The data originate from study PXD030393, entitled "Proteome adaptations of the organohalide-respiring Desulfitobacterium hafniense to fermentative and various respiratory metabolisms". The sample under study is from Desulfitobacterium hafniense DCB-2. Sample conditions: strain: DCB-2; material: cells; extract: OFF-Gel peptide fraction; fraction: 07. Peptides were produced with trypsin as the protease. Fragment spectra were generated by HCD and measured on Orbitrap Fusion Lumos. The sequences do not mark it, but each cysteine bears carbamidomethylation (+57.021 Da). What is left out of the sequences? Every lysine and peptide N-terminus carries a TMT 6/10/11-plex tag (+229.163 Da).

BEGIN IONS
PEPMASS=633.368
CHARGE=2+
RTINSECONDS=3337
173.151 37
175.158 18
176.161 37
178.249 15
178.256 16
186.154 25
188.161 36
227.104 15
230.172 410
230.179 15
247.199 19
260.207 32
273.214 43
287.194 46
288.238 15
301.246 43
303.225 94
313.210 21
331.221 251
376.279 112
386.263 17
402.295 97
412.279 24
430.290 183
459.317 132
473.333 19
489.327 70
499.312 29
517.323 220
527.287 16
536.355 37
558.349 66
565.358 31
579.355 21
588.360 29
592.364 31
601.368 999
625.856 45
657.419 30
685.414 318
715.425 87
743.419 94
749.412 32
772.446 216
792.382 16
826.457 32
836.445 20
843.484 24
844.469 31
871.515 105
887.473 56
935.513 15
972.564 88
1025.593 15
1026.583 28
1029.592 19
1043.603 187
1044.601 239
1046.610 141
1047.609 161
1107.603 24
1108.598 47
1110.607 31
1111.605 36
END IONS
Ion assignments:
376.279 y1
749.412 y4
836.445 y5
935.513 y6
331.221 b1
430.290 b2
517.323 b3
743.419 b5
459.317 y2-64
588.360 y3-64
685.414 y4-64
772.446 y5-64
871.515 y6-64
412.279 b2-18
499.312 b3-18
826.457 b6-64
303.225 a1
402.295 a2
489.327 a3
715.425 a5
601.368 parent-64^2
230.172 tag ion
ID: TVSPEM(ox)K
Confidence: 0.99
Alternative assignments: none
PTMs: oxidation on M6 | Calculated mass: 1264.7103 Da | Explained intensity: 65% | Observed mass: 1264.721 Da